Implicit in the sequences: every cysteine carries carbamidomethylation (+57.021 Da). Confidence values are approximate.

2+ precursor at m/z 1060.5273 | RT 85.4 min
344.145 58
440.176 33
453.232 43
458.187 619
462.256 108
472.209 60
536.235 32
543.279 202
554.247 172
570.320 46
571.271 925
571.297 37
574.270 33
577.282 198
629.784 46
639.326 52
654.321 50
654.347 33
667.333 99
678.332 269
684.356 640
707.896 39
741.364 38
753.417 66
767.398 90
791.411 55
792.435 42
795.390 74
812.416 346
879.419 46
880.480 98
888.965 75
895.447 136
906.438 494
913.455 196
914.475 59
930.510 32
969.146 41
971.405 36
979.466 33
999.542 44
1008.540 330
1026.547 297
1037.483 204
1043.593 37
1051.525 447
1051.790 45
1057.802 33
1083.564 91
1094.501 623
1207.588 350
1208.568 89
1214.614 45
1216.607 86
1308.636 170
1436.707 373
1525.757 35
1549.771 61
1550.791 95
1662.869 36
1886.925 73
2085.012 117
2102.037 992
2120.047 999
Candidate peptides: {"DVENILQTLGMDLTDDSIK": 0.99}
Mods: none; Monoisotopic mass: 2119.0355 Da; Error: +2.2 ppm; Intensity explained: 77%; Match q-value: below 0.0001; Source protein: GTP cyclohydrolase 1 (folE, A5FHM7); Residues: 43-61; Observed mass: 2119.040 Da; Residues the ladder does not order: D1-E3, D16-K19
Ion assignments:
m/z 462.256: y(4)
m/z 577.282: y(5) +D
m/z 678.332: y(6) +T
m/z 791.411: y(7) +L
m/z 906.438: y(8) +D
m/z 1037.483: y(9) +M
m/z 1094.501: y(10) +G
m/z 1207.588: y(11) +L
m/z 1308.636: y(12) +T
m/z 1436.707: y(13) +Q
m/z 1549.771: y(14) +L
m/z 1662.869: y(15) +I
m/z 888.965: y(16)++ +N
m/z 344.145: b(3) +DVE
m/z 458.187: b(4) +N
m/z 571.271: b(5) +I
m/z 684.356: b(6) +L
m/z 812.416: b(7) +Q
m/z 913.455: b(8) +T
m/z 1026.547: b(9) +L
m/z 1083.564: b(10) +G
m/z 1214.614: b(11) +M
m/z 440.176: b(4)-H2O
m/z 554.247: b(5)-NH3
m/z 667.333: b(6)-NH3
m/z 795.390: b(7)-NH3
m/z 895.447: b(8)-H2O
m/z 1008.540: b(9)-H2O
m/z 1525.757: b(14)-H2O
m/z 543.279: a(5)
m/z 1051.525: p-H2O++
m/z 2120.047: p

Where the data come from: The sample is from Flavobacterium johnsoniae. Conditions of this sample: medium: CYE medium. Enzyme used for proteolysis: trypsin. Measurements were performed with timsTOF Pro as the instrument.